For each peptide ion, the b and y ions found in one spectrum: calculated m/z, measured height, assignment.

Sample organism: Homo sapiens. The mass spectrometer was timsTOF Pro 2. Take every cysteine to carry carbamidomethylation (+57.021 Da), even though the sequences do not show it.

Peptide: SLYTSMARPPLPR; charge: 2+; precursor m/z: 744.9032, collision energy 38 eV
[
364.187		80 = b3
465.234		100 = b4
579.361		100 = y5
683.307		47 = b6
754.344		44 = b7
910.445		95 = b8
]

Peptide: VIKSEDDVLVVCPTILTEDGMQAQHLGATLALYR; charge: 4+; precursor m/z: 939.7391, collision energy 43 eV
[
443.729		100 = b8++
500.271		58 = b9++
557.329		32 = b5
557.822		29 = y10++
599.340		27 = b11++
621.851		54 = y11++
672.356		13 = b6
721.399		48 = y13++
727.882		44 = b13++
787.383		14 = b7
807.472		41 = y7
815.430		56 = y15++
864.494		63 = y8
886.452		33 = b8
937.465		78 = y17++
977.578		63 = y9
987.989		25 = y18++
999.536		30 = b9
1044.531		32 = y19++
1098.604		27 = b10
1114.637		14 = y10
1151.597		49 = y21++
1197.672		13 = b11
1200.123		33 = y22++
1280.138		13 = y23++
1329.673		42 = y24++
1357.703		80 = b12
1379.207		13 = y25++
]

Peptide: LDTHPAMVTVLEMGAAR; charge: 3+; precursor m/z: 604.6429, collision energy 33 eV
[
317.193		18 = y3
317.652		11 = y6++
374.215		27 = y4
467.225		26 = b4
505.255		100 = y5
533.273		12 = b10++
564.278		35 = b5
634.298		12 = y6
635.315		21 = b6
747.382		17 = y7
748.368		16 = b14++
766.355		33 = b7
846.450		25 = y8
865.424		11 = b8
947.498		12 = y9
966.471		12 = b9
1065.540		26 = b10
1178.624		10 = b11
]

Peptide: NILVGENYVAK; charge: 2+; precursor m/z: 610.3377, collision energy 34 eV
[
218.150		40 = y2
228.134		19 = b2
341.218		37 = b3
440.287		26 = b4
480.282		20 = y4
594.325		9 = y5
723.367		100 = y6
740.394		86 = b7
780.389		52 = y7
879.457		51 = y8
992.541		49 = y9
1002.525		47 = b9
1105.625		31 = y10
]